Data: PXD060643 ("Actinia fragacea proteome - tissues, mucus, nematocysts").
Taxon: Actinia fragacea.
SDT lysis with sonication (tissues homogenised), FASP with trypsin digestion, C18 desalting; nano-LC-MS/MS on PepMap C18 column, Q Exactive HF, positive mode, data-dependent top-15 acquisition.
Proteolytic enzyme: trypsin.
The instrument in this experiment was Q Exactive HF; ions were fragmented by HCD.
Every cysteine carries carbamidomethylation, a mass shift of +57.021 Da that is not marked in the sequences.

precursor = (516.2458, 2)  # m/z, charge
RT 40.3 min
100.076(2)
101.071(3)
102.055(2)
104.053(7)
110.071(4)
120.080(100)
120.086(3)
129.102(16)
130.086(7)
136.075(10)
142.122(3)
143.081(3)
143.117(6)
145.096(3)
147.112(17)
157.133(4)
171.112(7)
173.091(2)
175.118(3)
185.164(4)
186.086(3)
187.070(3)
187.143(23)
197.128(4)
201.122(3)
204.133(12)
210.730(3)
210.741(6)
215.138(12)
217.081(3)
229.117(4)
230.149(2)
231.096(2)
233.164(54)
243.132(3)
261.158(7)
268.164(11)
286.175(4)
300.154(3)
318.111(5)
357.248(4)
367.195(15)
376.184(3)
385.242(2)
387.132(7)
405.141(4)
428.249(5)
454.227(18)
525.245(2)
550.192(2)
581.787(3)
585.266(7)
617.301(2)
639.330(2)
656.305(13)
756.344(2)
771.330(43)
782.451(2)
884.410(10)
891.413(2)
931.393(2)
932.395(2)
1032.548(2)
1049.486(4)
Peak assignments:
y1 +K	147.11
y2 +G	204.13
y3 +Y	367.20
y4 +S	454.23
y5 +M	585.27
y6 +A	656.31
y7 +D	771.33
y8 +L	884.41
b2 +FL	261.16
b3 +D	376.18
y1-H2O	129.10
y1-NH3	130.09
a2	233.16
internal-DA	187.07
internal-LD-CO	201.12
internal-LD	229.12
internal-LDA	300.15
internal-DAM	318.11
internal-DAMS	405.14
immonium M	104.05
immonium F	120.08
immonium Y	136.08
Proposed sequence: FLDAMSYGK - 0.99
Modifications: none
Formula: C47H70N10O14S
Calculated monoisotopic mass: 1030.4794 Da
Error: -2.2 ppm
Explained intensity: 68%
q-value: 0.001
Source protein: Beta-hexosaminidase (LOC116287940, A0A6P8HD84)
Location: 208-216
Observed mass: 1030.477 Da
Stretches of unproven order: none